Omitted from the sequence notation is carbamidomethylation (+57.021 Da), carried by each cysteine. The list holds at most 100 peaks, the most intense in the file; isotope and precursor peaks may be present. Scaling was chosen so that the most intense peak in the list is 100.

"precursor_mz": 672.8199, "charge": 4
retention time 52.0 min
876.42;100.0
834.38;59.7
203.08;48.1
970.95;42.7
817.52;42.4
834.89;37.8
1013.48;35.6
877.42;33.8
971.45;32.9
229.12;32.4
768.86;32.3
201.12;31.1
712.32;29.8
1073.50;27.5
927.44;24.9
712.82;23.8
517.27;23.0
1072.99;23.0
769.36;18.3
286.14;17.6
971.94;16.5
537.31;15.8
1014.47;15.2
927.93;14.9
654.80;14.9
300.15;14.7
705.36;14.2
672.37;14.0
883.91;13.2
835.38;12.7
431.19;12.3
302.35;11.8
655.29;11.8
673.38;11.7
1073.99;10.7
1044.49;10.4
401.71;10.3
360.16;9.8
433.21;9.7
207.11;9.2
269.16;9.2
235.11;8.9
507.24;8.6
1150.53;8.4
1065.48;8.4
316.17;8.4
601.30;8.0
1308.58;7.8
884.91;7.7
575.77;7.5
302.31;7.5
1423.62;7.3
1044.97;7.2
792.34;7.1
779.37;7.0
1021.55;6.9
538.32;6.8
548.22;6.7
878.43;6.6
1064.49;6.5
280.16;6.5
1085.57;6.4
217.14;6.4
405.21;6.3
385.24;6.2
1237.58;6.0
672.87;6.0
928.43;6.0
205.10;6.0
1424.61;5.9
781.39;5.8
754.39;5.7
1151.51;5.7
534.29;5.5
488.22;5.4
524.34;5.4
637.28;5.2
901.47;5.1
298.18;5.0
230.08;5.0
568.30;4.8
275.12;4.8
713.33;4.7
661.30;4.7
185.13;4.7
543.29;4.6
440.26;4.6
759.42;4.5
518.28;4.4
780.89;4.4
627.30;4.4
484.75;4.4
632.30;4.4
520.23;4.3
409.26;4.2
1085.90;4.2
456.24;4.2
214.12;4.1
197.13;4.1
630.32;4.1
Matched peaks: y4 (517.27) | y5 (632.30) | y6 (779.37) | y7 (876.42) | y8 (1013.48) | y8^2+ (507.24) | y9 (1150.53) | y9^2+ (575.77) | y10 (1237.58) | y11 (1308.58) | y11^2+ (654.80) | y12 (1423.62) | y12^2+ (712.32) | y13^2+ (768.86) | y14^2+ (834.38) | y15^2+ (883.91) | y16^2+ (927.44) | y17^2+ (970.95) | y18^2+ (1044.49) | y19^2+ (1072.99) | b2 (203.08) | b3 (316.17) | b4 (431.19) | b6 (601.30) | y19-NH3^2+ (1064.49) | int(AI) (185.13) | int(ID-CO) (201.12) | int(GF) (205.10) | int(FS-CO) (207.11) | int(NV) (214.12) | int(ID) (229.12) | int(FS) (235.11) | int(HH) (275.12) | int(DLG) (286.14) | int(AID) (300.15) | int(MID) (360.16) | int(LGFS) (405.21) | int(DLGF) (433.21) | y12^2+ iso1 (712.82) | y13^2+ iso1 (769.36) | y14^2+ iso1 (834.89) | y7 iso1 (877.42) | y7 iso2 (878.43) | y16^2+ iso1 (927.93) | y16^2+ iso2 (928.43) | y17^2+ iso1 (971.45) | y17^2+ iso2 (971.94) | y8 iso1 (1014.47) | y19^2+ iso1 (1073.50)
Leading candidate: MAIDLGFSSVMIDASHHPFDENVR, probability 99%
Chemical formula: C117H178N32O37S2 | Calculated mass: 2687.2472 Da | Share of listed intensity explained: 71% | Bond coverage: 19 of 23 | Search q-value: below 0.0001 | Measured neutral mass: 2687.250 Da | Order taken from the database: M1-A2, E21-R24

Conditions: The sample originates from Giardia duodenalis assemblage B. Recorded for this sample: strain: WBC6; material: trophozoites; genotype: wild type (untransfected); medium: modified TYI-S-33. Enzyme used for proteolysis: trypsin. Precursors were fragmented using HCD; instrument: Q Exactive HF.